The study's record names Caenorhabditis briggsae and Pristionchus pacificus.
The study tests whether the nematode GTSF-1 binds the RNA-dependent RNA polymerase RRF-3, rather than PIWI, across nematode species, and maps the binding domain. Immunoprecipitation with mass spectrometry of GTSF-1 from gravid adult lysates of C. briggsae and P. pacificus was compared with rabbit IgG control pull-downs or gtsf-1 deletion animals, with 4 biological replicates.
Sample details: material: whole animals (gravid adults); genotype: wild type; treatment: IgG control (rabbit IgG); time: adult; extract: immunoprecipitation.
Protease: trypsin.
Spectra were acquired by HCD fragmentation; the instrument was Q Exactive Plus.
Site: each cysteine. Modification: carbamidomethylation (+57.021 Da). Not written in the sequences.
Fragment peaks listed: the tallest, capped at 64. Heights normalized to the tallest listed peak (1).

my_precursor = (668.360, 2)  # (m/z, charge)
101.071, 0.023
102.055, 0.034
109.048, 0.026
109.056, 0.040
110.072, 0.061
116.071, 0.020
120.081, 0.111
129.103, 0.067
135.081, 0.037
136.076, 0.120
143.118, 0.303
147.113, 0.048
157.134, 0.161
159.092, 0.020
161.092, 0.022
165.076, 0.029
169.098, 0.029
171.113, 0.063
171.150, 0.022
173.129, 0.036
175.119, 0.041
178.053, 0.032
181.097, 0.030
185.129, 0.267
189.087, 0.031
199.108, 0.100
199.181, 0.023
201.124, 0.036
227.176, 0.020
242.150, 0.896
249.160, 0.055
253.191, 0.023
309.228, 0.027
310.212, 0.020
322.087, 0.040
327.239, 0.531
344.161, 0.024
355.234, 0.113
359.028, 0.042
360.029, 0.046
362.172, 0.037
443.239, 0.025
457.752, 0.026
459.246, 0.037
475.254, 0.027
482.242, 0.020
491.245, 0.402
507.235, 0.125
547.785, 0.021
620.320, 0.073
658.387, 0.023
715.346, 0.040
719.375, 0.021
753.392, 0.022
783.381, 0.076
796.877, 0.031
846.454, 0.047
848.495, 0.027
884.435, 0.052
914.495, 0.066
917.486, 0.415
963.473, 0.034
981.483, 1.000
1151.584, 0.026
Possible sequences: {"ALGIPTYLGGM(ox)AR": 0.99}
Formula: C59H98N16O17S | Theoretical neutral mass: 1334.7017 Da | Explained intensity: 79% | Source protein: 2-hydroxyacyl-CoA lyase 2 (WBGene00100945, A0A2A6C450) | Observed mass: 1334.705 Da | Stretches of unproven order: A1-L2, G9-A12
Matched peaks:
101.071, 0.023 (n/a)
102.055, 0.034 (n/a)
109.048, 0.026 (n/a)
109.056, 0.040 (n/a)
110.072, 0.061 (n/a)
116.071, 0.020 (n/a)
120.081, 0.111 (n/a)
129.103, 0.067 (n/a)
135.081, 0.037 (n/a)
136.076, 0.120 (immonium Y)
143.118, 0.303 (int. LG-CO)
147.113, 0.048 (n/a)
157.134, 0.161 (a2)
159.092, 0.020 (n/a)
161.092, 0.022 (n/a)
165.076, 0.029 (n/a)
169.098, 0.029 (n/a)
171.113, 0.063 (int. LG)
171.150, 0.022 (n/a)
173.129, 0.036 (n/a)
175.119, 0.041 (y1)
178.053, 0.032 (n/a)
181.097, 0.030 (int. PT-H2O)
185.129, 0.267 (b2)
189.087, 0.031 (n/a)
199.108, 0.100 (int. PT)
199.181, 0.023 (n/a)
201.124, 0.036 (n/a)
227.176, 0.020 (n/a)
242.150, 0.896 (b3)
249.160, 0.055 (n/a)
253.191, 0.023 (n/a)
309.228, 0.027 (n/a)
310.212, 0.020 (n/a)
322.087, 0.040 (n/a)
327.239, 0.531 (a4)
344.161, 0.024 (int. PTY-H2O)
355.234, 0.113 (b4)
359.028, 0.042 (n/a)
360.029, 0.046 (n/a)
362.172, 0.037 (int. PTY)
443.239, 0.025 (y5-CH4SO)
457.752, 0.026 (n/a)
459.246, 0.037 (y9-CH4SO 2+)
475.254, 0.027 (int. IPTY)
482.242, 0.020 (y9-H2O 2+)
491.245, 0.402 (y9 2+)
507.235, 0.125 (y5)
547.785, 0.021 (y10 2+)
620.320, 0.073 (y6)
658.387, 0.023 (n/a)
715.346, 0.040 (n/a)
719.375, 0.021 (n/a)
753.392, 0.022 (n/a)
783.381, 0.076 (y7)
796.877, 0.031 (n/a)
846.454, 0.047 (n/a)
848.495, 0.027 (n/a)
884.435, 0.052 (y8)
914.495, 0.066 (n/a)
917.486, 0.415 (y9-CH4SO)
963.473, 0.034 (y9-H2O)
981.483, 1.000 (y9)
1151.584, 0.026 (y11)